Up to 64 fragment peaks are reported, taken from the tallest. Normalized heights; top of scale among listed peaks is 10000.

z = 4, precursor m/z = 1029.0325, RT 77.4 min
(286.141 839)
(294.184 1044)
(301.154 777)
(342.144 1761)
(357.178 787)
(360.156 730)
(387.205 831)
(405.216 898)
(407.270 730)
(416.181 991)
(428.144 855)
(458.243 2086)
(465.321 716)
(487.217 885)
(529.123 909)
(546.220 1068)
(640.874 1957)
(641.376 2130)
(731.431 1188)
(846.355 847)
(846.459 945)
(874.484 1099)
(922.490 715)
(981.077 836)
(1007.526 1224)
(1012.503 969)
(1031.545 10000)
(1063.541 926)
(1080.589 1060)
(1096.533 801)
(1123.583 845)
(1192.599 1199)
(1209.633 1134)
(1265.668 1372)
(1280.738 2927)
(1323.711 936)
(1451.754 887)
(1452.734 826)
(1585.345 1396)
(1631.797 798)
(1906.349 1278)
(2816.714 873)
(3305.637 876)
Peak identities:
* 294.184 = y2
* 407.270 = y3
* 874.484 = y8
* 1280.738 = y12
* 640.874 = y12++
* 360.156 = b4
* 546.220 = b6
* 846.355 = b9
* 1265.668 = y23-H2O++
* 342.144 = b4-H2O
* 286.141 = int(VAD)
* 301.154 = int(TQA)
* 357.178 = int(ELN)
* 405.216 = int(YQL)
* 416.181 = int(ADTQ)
* 641.376 = y12++ isotope
Candidates, best first:
1) [Carbamidomethyl]-SGSAADTQAVADAVTYQLGFHSIELNEPPLVHTAASLFK (confidence 35%)
2) something unlisted (confidence 65%)

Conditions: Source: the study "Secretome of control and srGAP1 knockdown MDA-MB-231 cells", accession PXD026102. The sample is from Homo sapiens. Experimental condition: strain: MDA-MB-231; material: conditioned medium (secretome); health: breast cancer; time: 48 h conditioning. The sample was digested using trypsin. Tandem mass spectra were obtained on Q Exactive HF.